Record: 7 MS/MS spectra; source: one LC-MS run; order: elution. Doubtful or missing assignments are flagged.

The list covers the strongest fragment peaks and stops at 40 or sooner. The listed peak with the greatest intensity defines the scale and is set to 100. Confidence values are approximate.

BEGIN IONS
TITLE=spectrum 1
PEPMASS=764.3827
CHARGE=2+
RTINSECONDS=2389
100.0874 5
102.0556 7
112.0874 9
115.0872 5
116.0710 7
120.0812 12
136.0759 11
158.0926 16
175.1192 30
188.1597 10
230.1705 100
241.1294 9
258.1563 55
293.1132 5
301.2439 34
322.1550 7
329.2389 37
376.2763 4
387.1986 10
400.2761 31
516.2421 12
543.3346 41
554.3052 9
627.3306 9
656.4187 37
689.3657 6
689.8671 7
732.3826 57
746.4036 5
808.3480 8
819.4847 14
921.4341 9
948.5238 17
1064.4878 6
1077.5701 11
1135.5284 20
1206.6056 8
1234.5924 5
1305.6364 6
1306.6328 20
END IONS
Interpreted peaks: 102.0556 (E immonium), 112.0874 (R-NH3 immonium), 136.0759 (Y immonium), 158.0926 (y1-NH3), 175.1192 (y1), 230.1705 (cleaved tag), 258.1563 (y2-CH4SO), 293.1132 (internal YE), 301.2439 (a1), 322.1550 (y2), 329.2389 (b1), 387.1986 (y3-CH4SO), 400.2761 (b2), 516.2421 (y4-CH4SO), 543.3346 (b3), 656.4187 (b4), 732.3826 (prec-CH4SO++), 808.3480 (y6-CH4SO), 819.4847 (b5), 921.4341 (y7-CH4SO), 948.5238 (b6), 1064.4878 (y8-CH4SO), 1077.5701 (b7), 1135.5284 (y9-CH4SO), 1206.6056 (b8)
Top hit: (tmt)-VAE(me)LYEEEM(ox)R
Probability correct: 90%
Modifications: a TMT 6/10/11-plex tag on the N-terminus, methylation on E3 and oxidation on M9
Matched intensity: 83%
From protein: Desmin (Des, P31001)
Protein positions: 150-159
Organism: Mus musculus
Order not shown by the fragments: none

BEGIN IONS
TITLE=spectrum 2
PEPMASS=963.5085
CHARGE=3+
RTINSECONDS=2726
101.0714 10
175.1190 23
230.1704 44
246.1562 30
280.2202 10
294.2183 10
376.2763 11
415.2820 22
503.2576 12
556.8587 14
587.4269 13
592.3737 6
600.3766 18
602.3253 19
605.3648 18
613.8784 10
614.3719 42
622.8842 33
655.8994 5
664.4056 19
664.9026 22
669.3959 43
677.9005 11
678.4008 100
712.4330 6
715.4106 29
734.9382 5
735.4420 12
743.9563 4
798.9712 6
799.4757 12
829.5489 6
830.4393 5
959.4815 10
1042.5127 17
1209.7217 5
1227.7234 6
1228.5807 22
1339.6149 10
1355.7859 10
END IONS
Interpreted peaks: 101.0714 (Q immonium), 175.1190 (y1), 230.1704 (cleaved tag), 246.1562 (y2), 294.2183 (b1++), 415.2820 (b3++), 503.2576 (y4), 587.4269 (b1), 602.3253 (y5), 605.3648 (b7-H2O++), 614.3719 (b7++), 669.3959 (b8-H2O++), 678.4008 (b8++), 715.4106 (y6), 734.9382 (b9++), 798.9712 (b10++), 829.5489 (b3), 830.4393 (y7), 959.4815 (y8), 1042.5127 (y9-CH4SO), 1209.7217 (b7-H2O), 1227.7234 (b7), 1228.5807 (y11-CH4SO), 1355.7859 (b8)
Top hit: (tmt)-K(tmt)LETD(-h2o)ISQIQGEM(ox)EDIVQEAR
Probability correct: 70%
Competing matches: (tmt)-K(tmt)LETDIS(-h2o)QIQGEM(ox)EDIVQEAR (10%); (tmt)-K(tmt)LET(-h2o)DISQIQGEM(ox)EDIVQEAR (10%)
Same sequence; the site is what is uncertain.

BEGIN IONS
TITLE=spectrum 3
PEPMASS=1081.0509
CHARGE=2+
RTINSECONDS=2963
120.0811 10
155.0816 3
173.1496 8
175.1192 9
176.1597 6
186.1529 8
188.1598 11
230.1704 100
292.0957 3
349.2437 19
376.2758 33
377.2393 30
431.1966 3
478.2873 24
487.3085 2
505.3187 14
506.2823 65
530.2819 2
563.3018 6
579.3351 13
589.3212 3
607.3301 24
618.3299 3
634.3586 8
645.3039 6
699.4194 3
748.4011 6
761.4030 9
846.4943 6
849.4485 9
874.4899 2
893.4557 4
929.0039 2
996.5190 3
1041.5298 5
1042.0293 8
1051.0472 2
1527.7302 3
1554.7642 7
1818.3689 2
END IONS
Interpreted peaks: 120.0811 (F immonium), 155.0816 (internal PG), 230.1704 (cleaved tag), 292.0957 (internal M(diox)Q), 349.2437 (a1), 376.2758 (y1), 377.2393 (b1), 431.1966 (internal PGIM(diox)), 478.2873 (a2), 487.3085 (y2-H2O), 505.3187 (y2), 506.2823 (b2), 579.3351 (a3), 589.3212 (b3-H2O), 607.3301 (b3), 634.3586 (y3), 748.4011 (y4), 761.4030 (b5), 846.4943 (a6), 849.4485 (y5), 874.4899 (b6), 996.5190 (y6), 1527.7302 (b11), 1554.7642 (y11)
Top hit: (tmt)-FETPGIM(diox)QFTNEEK(tmt)
Probability correct: 90%
Modifications: a TMT 6/10/11-plex tag on the N-terminus, dioxidation on M7 and a TMT 6/10/11-plex tag on K14
Matched intensity: 82%
From protein: 2-oxoglutarate dehydrogenase complex component E1 (Ogdh, Q60597)
Protein positions: 238-251
Organism: Mus musculus
Order not shown by the fragments: P4-G5, M7-Q8

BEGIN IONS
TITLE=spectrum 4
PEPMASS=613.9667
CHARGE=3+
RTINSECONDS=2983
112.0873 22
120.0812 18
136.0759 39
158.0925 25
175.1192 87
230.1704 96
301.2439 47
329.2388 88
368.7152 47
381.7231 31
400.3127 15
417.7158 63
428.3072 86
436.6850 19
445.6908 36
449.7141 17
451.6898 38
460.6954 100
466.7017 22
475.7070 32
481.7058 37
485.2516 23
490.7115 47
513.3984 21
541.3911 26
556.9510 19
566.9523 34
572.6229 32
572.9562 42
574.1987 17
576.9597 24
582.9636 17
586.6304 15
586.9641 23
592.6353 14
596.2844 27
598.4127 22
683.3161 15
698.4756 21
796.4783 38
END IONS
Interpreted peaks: 112.0873 (R-NH3 immonium), 120.0812 (F immonium), 136.0759 (Y immonium), 158.0925 (y1-NH3), 175.1192 (y1), 230.1704 (cleaved tag), 301.2439 (a1), 329.2388 (b1), 400.3127 (a2), 428.3072 (b2), 481.7058 (y8-H2O++), 485.2516 (y3), 490.7115 (y8++), 513.3984 (a3), 541.3911 (b3), 592.6353 (prec-CH4SO+++), 598.4127 (b4), 796.4783 (b6-CH4SO)
Top hit: (tmt)-VVIGM(ox)DVAASEFYR plus a calcium ion in place of two protons (+37.947 Da), site not determined
Probability correct: 90%

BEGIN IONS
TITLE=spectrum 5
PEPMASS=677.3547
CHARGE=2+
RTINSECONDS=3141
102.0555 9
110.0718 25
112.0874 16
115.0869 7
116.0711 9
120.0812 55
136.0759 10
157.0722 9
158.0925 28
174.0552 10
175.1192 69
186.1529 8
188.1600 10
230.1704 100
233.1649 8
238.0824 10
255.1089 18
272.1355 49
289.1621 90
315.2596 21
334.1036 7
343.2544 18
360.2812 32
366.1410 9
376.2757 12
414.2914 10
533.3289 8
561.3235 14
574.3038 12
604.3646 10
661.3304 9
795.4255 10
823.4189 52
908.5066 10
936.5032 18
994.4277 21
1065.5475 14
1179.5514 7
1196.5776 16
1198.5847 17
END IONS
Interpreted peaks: 102.0555 (E immonium), 112.0874 (R-NH3 immonium), 120.0812 (F immonium), 158.0925 (y1-NH3), 175.1192 (y1), 230.1704 (cleaved tag), 272.1355 (y2-NH3), 289.1621 (y2), 533.3289 (a3), 561.3235 (b3), 661.3304 (y5-NH3), 908.5066 (a6), 936.5032 (b6), 1065.5475 (b7)
Top hit: (tmt)-AP(ox)FDLFENR
Probability correct: 50%

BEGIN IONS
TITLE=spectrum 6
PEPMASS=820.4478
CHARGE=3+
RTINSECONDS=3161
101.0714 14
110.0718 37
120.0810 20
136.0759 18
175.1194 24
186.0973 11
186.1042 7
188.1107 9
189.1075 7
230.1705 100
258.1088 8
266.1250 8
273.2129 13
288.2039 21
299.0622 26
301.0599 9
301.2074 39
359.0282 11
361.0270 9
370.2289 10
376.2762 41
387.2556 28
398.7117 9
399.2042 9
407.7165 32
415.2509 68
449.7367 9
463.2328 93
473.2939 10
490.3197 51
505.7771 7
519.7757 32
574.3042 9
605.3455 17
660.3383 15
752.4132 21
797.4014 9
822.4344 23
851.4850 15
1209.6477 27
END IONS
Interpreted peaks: -
Top hit: no reliable match

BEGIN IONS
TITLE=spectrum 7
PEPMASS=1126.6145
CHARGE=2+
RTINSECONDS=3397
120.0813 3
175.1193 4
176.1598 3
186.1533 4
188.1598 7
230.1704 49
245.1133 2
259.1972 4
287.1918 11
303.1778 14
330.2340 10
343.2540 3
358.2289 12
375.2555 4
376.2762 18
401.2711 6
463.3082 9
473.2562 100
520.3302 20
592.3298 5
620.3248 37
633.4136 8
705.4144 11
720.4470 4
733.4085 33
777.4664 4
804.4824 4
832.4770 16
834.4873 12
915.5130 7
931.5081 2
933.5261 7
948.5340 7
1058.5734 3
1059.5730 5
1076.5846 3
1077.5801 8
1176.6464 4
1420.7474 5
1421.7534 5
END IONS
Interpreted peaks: 120.0813 (F immonium), 230.1704 (cleaved tag), 245.1133 (internal TE(me)), 259.1972 (a1), 287.1918 (b1), 330.2340 (a2), 358.2289 (b2), 376.2762 (y1), 463.3082 (y2), 473.2562 (b3), 520.3302 (y3), 592.3298 (a4), 620.3248 (b4), 633.4136 (y4), 705.4144 (a5), 720.4470 (y5), 733.4085 (b5), 777.4664 (y6), 804.4824 (a6), 832.4770 (b6), 834.4873 (y7), 915.5130 (b7-H2O), 931.5081 (y8-NH3), 933.5261 (b7), 948.5340 (y8), 1058.5734 (b8-H2O), 1059.5730 (y9-H2O), 1076.5846 (b8), 1077.5801 (y9), 1176.6464 (y10), 1420.7474 (y12), 1421.7534 (y12 M+1)
Top hit: (tmt)-GADFLVTE(me)VENGGSLGSK(tmt)
Probability correct: 90%
Modifications: a TMT 6/10/11-plex tag on the N-terminus, methylation on E8 and a TMT 6/10/11-plex tag on K18
Matched intensity: 90%
From protein: Pyruvate kinase PKM (Pkm, P52480)
Protein positions: 189-206
Organism: Mus musculus
Order not shown by the fragments: none

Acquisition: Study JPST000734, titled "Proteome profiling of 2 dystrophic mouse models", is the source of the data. Organism of origin: Mus musculus. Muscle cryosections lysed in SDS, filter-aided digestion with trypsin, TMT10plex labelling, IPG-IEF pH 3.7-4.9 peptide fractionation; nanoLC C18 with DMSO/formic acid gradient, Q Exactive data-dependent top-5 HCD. Protease used: trypsin. Instrument: Q Exactive; fragmentation: HCD.